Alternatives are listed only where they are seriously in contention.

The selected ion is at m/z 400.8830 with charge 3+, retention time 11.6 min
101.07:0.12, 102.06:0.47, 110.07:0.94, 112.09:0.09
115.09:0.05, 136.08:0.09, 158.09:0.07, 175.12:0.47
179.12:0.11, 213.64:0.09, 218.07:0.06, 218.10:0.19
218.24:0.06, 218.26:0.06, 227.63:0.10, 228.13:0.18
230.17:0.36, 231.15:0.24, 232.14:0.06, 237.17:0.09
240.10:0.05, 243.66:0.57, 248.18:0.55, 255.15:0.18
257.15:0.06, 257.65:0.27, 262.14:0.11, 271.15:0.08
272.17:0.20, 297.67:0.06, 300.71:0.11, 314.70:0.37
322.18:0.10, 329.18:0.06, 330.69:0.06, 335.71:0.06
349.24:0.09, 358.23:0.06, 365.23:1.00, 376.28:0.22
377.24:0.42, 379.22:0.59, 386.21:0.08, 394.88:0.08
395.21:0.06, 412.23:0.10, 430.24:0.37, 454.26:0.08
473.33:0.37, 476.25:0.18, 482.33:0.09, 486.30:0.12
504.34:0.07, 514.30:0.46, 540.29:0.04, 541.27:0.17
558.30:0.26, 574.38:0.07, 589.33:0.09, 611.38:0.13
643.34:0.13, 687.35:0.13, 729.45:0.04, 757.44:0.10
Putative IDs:
1. [+229.1629]-FHQ[+0.9840]QGTPR | very strong, 99%
Modified residues: a TMT 6/10/11-plex tag on the N-terminus and deamidation on Q3
Theoretical neutral mass: 1199.6250 Da
Precursor error: +1.8 ppm
Intensity explained: 42%
Backbone bonds with an ion: 6 of 7
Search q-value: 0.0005
Measured neutral mass: 1199.627 Da
Stretches of unproven order: G5-T6
Peaks accounted for: 175.12 (y1), 272.17 (y2), 430.24 (y4), 558.30 (y5), 687.35 (y6), 377.24 (b1), 514.30 (b2), 257.65 (b2 2+), 643.34 (b3), 322.18 (b3 2+), 158.09 (y1-NH3), 255.15 (y2-NH3), 412.23 (y4-H2O), 540.29 (y5-H2O), 541.27 (y5-NH3), 349.24 (a1), 486.30 (a2), 395.21 (p-NH3 3+), 101.07 (imm(Q)), 110.07 (imm(H)), 112.09 (imm(R-NH3)), 230.17 (whole tag)

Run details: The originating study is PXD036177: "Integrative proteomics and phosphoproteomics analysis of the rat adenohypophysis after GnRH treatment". Source species: Rattus norvegicus. The sample: material: adenohypophysis; multiplexed conditions: negative control and GnRH (gonadorelin) treated. Peptides were generated by digestion with trypsin. Mass spectrometer Q Exactive HF, fragmentation HCD.